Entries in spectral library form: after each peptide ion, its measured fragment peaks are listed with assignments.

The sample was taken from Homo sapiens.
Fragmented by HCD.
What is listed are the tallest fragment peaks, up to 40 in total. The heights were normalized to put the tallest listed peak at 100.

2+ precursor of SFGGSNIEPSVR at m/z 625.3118
104.053 (Intensität 9)
120.081 (Intensität 39) = imm. F
156.077 (Intensität 9)
162.091 (Intensität 7)
166.053 (Intensität 9)
173.128 (Intensität 10)
175.119 (Intensität 23) = y1
201.123 (Intensität 11)
207.113 (Intensität 100) = a2
215.139 (Intensität 16) = IE-CO internal
217.081 (Intensität 7)
233.095 (Intensität 11)
233.165 (Intensität 35)
235.109 (Intensität 18) = b2
243.134 (Intensität 11) = IE internal
244.093 (Intensität 31)
247.111 (Intensität 12)
251.139 (Intensität 14)
261.090 (Intensität 37)
261.160 (Intensität 42)
292.129 (Intensität 7) = b3
339.164 (Intensität 7) = NIE-H2O internal
348.122 (Intensität 8)
357.176 (Intensität 18) = NIE internal
364.221 (Intensität 8)
366.133 (Intensität 11)
441.250 (Intensität 7) = y4-NH3
458.272 (Intensität 81) = y4
564.310 (Intensität 14)
587.315 (Intensität 48) = y5
589.298 (Intensität 13)
590.293 (Intensität 92)
607.307 (Intensität 29)
608.304 (Intensität 88)
700.400 (Intensität 19) = y6
781.393 (Intensität 14)
814.443 (Intensität 19) = y7
901.473 (Intensität 14) = y8
958.496 (Intensität 17) = y9
1015.515 (Intensität 70) = y10
Estimated probability: 0.99

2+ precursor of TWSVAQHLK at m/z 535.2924
110.072 (Intensität 3) = imm. H
129.066 (Intensität 13)
129.102 (Intensität 3) = y1-H2O
130.065 (Intensität 8)
130.086 (Intensität 2) = y1-NH3
132.081 (Intensität 15)
147.113 (Intensität 4) = y1
159.092 (Intensität 4) = imm. W
187.086 (Intensität 19)
223.107 (Intensität 5)
243.112 (Intensität 4)
251.150 (Intensität 4) = HL internal
258.109 (Intensität 3)
260.139 (Intensität 56) = a2
260.196 (Intensität 4) = y2
270.123 (Intensität 3) = b2-H2O
281.051 (Intensität 6)
288.134 (Intensität 47) = b2
299.061 (Intensität 13)
357.155 (Intensität 6) = b3-H2O
375.165 (Intensität 5) = b3
382.722 (Intensität 2) = y7-H2O 2+
397.255 (Intensität 8) = y3
415.037 (Intensität 4)
450.247 (Intensität 2) = AQHL internal
456.224 (Intensität 3) = b4-H2O
503.110 (Intensität 2)
507.304 (Intensität 2) = y4-H2O
508.288 (Intensität 3) = y4-NH3
523.263 (Intensität 5)
525.316 (Intensität 4) = y4
526.288 (Intensität 3) = prec-H2O 2+
549.317 (Intensität 2)
596.351 (Intensität 21) = y5
618.344 (Intensität 2)
636.349 (Intensität 10)
695.419 (Intensität 14) = y6
764.441 (Intensität 3) = y7-H2O
765.434 (Intensität 3)
782.451 (Intensität 100) = y7
Estimated probability: 0.99

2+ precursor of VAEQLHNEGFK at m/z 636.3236
101.071 (Intensität 20) = imm. Q
102.055 (Intensität 20) = imm. E
110.072 (Intensität 26) = imm. H
120.081 (Intensität 30) = imm. F
129.102 (Intensität 72) = y1-H2O
130.086 (Intensität 61) = y1-NH3
136.076 (Intensität 20)
143.118 (Intensität 71) = a2
147.113 (Intensität 92) = y1
166.053 (Intensität 33)
171.113 (Intensität 80) = b2
201.087 (Intensität 24) = AE internal
228.134 (Intensität 29)
246.181 (Intensität 57)
258.109 (Intensität 24) = EQ internal
260.124 (Intensität 18)
265.121 (Intensität 81)
300.154 (Intensität 23) = b3
304.132 (Intensität 26)
329.145 (Intensität 26) = AEQ internal
345.213 (Intensität 24)
351.203 (Intensität 27) = y3
373.207 (Intensität 18)
378.204 (Intensität 30)
391.197 (Intensität 25)
477.745 (Intensität 19) = y8-H2O 2+
478.237 (Intensität 35) = y8-NH3 2+
480.247 (Intensität 25) = y4
542.265 (Intensität 37) = y9-H2O 2+
551.271 (Intensität 37) = y9 2+
586.789 (Intensität 60) = y10 2+
594.288 (Intensität 60) = y5
687.334 (Intensität 20)
731.347 (Intensität 100) = y6
751.863 (Intensität 20)
801.393 (Intensität 23)
844.432 (Intensität 69) = y7
955.463 (Intensität 21) = y8-NH3
972.488 (Intensität 26) = y8
1101.540 (Intensität 31) = y9
Estimated probability: 0.99

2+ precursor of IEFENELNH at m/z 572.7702
110.072 (Intensität 12) = imm. H
120.082 (Intensität 24) = imm. F
156.078 (Intensität 23) = y1
215.140 (Intensität 100) = a2
231.114 (Intensität 9)
235.083 (Intensität 3)
243.135 (Intensität 75) = b2
244.093 (Intensität 9) = EN internal
249.125 (Intensität 16) = EF-CO internal
252.110 (Intensität 10) = y2-H2O
253.094 (Intensität 11) = y2-NH3
259.108 (Intensität 4) = EF-H2O internal
270.121 (Intensität 37) = y2
277.120 (Intensität 13) = EF internal
355.127 (Intensität 4)
357.179 (Intensität 7) = NEL internal
366.179 (Intensität 4) = y3-NH3
383.205 (Intensität 16) = y3
384.204 (Intensität 3)
390.203 (Intensität 4) = b3
391.161 (Intensität 4) = FEN internal
452.207 (Intensität 4)
471.219 (Intensität 3) = NELN internal
494.237 (Intensität 3) = y4-H2O
512.247 (Intensität 8) = y4
520.206 (Intensität 3) = EFEN internal
609.266 (Intensität 11) = y5-NH3
626.291 (Intensität 28) = y5
633.294 (Intensität 4) = b5
737.328 (Intensität 8) = y6-H2O
738.317 (Intensität 7) = y6-NH3
746.386 (Intensität 12)
755.335 (Intensität 24) = y6
857.384 (Intensität 7)
885.382 (Intensität 14) = y7-NH3
902.402 (Intensität 62) = y7
1013.441 (Intensität 11) = y8-H2O
1014.436 (Intensität 14)
1015.424 (Intensität 3)
1031.453 (Intensität 19) = y8
Estimated probability: 0.99

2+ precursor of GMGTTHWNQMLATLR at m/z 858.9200
110.072 (Intensität 13) = imm. H
113.071 (Intensität 4)
161.075 (Intensität 4) = a2
175.120 (Intensität 24) = y1
239.115 (Intensität 7) = TH internal
271.180 (Intensität 4) = y2-NH3
288.204 (Intensität 9) = y2
324.147 (Intensität 8) = HW internal
389.252 (Intensität 13) = y3
430.177 (Intensität 7) = b5-H2O
460.289 (Intensität 19) = y4
557.253 (Intensität 16) = a6
567.236 (Intensität 14) = b6-H2O
573.377 (Intensität 15) = y5
585.246 (Intensität 30) = b6
635.332 (Intensität 47) = y10 2+
685.862 (Intensität 12) = y11 2+
686.355 (Intensität 7)
704.418 (Intensität 18) = y6
743.335 (Intensität 7) = a7
755.880 (Intensität 4) = y13-H2O 2+
764.889 (Intensität 23) = y13 2+
771.319 (Intensität 18) = b7
832.475 (Intensität 16) = y7
836.910 (Intensität 7)
840.914 (Intensität 10)
841.395 (Intensität 12)
849.917 (Intensität 24) = prec-H2O 2+
850.411 (Intensität 35) = prec-NH3 2+
885.375 (Intensität 6) = b8
946.516 (Intensität 79) = y8
1116.542 (Intensität 3)
1132.352 (Intensität 4)
1132.595 (Intensität 100) = y9
1144.438 (Intensität 5)
1257.555 (Intensität 3) = b11
1269.659 (Intensität 33) = y10
1328.606 (Intensität 7) = b12
1370.706 (Intensität 12) = y11
1371.728 (Intensität 7)
Estimated probability: 0.99